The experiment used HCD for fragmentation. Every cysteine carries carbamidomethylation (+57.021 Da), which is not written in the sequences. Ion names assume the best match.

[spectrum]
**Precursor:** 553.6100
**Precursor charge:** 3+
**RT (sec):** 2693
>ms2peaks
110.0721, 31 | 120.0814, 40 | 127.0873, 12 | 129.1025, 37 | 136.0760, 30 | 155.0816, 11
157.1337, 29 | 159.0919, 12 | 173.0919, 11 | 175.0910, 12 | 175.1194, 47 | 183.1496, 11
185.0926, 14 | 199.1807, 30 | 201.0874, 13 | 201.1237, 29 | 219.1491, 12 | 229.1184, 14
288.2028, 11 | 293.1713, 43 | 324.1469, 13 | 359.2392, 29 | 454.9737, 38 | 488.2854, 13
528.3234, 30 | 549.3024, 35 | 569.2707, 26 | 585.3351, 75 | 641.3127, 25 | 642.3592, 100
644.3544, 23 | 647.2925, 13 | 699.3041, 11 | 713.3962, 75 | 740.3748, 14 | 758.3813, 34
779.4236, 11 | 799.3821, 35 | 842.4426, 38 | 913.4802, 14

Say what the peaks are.
175.1194 is y1 +R | 288.2028 is y2 +L | 359.2392 is y3 +A | 488.2854 is y4 +E | 585.3351 is y5 +P | 293.1713 is y5^2 | 642.3592 is y6 +G | 713.3962 is y7 +A | 842.4426 is y8 +E | 913.4802 is y9 +A | 647.2925 is b6 | 799.3821 is b8-18 | 127.0873 is int. GP-28 | 155.0816 is int. GP | 173.0919 is int. AE-28 | 201.0874 is int. AE | 201.1237 is int. SI | 229.1184 is int. EV

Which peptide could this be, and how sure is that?
* TSSIEEVAEAGPEALR | probable, 90%